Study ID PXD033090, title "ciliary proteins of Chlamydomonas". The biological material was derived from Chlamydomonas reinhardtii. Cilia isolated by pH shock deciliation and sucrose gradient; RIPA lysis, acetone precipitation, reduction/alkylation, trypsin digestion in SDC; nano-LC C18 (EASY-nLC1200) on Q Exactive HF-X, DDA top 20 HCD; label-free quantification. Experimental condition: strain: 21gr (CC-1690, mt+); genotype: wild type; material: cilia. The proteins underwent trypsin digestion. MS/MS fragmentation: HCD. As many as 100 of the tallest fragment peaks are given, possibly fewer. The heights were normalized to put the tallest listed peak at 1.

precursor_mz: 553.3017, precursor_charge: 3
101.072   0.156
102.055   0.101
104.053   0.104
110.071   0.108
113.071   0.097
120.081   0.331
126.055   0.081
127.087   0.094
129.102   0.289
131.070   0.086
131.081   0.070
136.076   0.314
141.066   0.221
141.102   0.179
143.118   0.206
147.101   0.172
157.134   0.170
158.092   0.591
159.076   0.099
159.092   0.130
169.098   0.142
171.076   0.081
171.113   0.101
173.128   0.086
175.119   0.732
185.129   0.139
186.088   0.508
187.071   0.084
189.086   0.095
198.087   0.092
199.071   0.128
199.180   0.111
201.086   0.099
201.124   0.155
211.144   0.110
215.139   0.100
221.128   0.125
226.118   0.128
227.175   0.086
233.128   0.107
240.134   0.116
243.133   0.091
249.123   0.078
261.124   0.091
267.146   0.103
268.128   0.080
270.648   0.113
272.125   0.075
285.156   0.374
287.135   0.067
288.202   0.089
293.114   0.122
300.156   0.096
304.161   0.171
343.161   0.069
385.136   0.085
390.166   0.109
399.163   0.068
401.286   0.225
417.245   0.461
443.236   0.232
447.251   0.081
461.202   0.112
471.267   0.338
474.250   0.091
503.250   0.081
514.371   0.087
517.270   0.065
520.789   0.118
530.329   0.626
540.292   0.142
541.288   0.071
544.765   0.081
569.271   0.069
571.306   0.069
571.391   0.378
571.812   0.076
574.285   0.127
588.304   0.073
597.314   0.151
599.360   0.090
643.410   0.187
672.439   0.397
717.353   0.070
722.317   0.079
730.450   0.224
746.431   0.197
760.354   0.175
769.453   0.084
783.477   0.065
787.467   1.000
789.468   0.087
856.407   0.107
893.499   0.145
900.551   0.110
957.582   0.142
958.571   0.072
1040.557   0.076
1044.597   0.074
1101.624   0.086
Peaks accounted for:
m/z 175.12: y1
m/z 304.16: y2
m/z 417.25: y3
m/z 530.33: y4
m/z 643.41: y5
m/z 730.45: y6
m/z 787.47: y7
m/z 900.55: y8
m/z 1044.60: y10
m/z 1101.62: y11
m/z 186.09: b2
m/z 285.16: b3
m/z 287.14: y2-NH3
m/z 769.45: y7-H2O
m/z 267.15: b3-H2O
m/z 268.13: b3-NH3
m/z 158.09: a2
m/z 102.06: immonium E
Best match: NAVGGGTGSGLGSLLLER
Probability: 99%
Mods: none
Formula: C69H120N22O25
Error: +2.3 ppm
Intensity explained: 35%
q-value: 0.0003
Precursor neutral mass: 1656.883 Da
Specificity: one end was not made by the enzyme